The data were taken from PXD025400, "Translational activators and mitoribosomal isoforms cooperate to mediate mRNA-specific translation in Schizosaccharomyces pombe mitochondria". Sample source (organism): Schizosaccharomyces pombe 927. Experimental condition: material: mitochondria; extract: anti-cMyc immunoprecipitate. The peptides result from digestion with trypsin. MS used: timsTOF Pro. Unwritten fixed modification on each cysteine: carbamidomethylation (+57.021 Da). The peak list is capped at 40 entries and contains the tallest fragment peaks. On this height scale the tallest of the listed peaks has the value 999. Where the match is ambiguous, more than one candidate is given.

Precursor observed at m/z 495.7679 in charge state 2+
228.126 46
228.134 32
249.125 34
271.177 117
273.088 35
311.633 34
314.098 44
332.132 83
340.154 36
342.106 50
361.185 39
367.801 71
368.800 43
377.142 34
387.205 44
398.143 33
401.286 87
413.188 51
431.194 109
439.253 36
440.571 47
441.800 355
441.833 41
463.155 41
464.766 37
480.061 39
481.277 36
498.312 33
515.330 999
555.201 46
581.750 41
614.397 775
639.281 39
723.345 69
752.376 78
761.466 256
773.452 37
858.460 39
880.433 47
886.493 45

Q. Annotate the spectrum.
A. y3 +IIR = 401.286; y4 +N = 515.330; y5 +V = 614.397; y6 +F = 761.466; b3 +DNF = 377.142; y2-NH3 = 271.177; NI internal = 228.134; NFV internal = 361.185

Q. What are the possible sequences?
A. DNFVNIIR
Match confidence: 95%

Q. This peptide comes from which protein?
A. Putative lipoate-protein ligase A (aim22, O13629), residues 83 to 90.

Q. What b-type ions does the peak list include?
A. b3.

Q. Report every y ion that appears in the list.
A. y3, y4, y5 and y6.

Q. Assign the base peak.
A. That peak, m/z 515.330, is y4: the last 4 residues (NIIR), charge 1+.